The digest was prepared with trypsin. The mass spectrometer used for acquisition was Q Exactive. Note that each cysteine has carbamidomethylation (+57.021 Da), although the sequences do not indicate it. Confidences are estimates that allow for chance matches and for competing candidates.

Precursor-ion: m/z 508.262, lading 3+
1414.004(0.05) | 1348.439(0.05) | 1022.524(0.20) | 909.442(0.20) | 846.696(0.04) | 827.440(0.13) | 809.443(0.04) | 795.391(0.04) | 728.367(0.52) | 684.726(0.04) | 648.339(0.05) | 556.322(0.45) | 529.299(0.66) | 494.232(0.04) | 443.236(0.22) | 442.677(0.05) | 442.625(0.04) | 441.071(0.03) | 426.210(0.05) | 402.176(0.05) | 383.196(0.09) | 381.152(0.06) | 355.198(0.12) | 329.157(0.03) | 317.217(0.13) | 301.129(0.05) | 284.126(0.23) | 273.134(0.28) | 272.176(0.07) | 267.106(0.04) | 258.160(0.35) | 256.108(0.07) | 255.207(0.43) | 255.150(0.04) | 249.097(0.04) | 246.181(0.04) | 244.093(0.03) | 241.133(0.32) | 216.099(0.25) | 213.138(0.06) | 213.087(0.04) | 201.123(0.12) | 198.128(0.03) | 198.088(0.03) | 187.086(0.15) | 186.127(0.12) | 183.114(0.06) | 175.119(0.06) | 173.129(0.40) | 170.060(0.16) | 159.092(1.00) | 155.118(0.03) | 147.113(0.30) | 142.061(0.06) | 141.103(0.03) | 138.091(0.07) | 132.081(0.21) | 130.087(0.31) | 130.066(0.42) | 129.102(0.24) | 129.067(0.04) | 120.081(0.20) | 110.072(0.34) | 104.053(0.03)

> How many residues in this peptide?
Its length is 13 residues.

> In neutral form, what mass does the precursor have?
1521.764 Da, found by subtracting 1.00728 from the m/z and multiplying the difference by 3.

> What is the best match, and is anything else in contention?
1) VTNWLNEHPDAVK - 99%

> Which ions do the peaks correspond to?
159.092 [Imm-W] | 529.299 [y5] | 728.367 [b6] | 173.129 [a2] | 110.072 [Imm-H] | 130.087 [y1-NH3] | 147.113 [y1] | 273.134 [internal-NW-CO] | 216.099 [internal-TN] | 129.102 [y1-H2O] | 284.126 [internal-PDA] | 909.442 [y8] | 1022.524 [y9] | 317.217 [y3] | 201.123 [b2] | 383.196 [internal-PDAV] | 183.114 [b2-H2O] | 381.152 [internal-NEH] | 648.339 [y6-H2O] | 301.129 [internal-NW] | 402.176 [internal-TNW] | 213.087 [internal-PD] | 494.232 [internal-LNEH] | 246.181 [y2] | 267.106 [internal-EH] | 249.097 [internal-EH-H2O] | 795.391 [y7] | 198.088 [internal-TN-H2O] | 244.093 [internal-NE]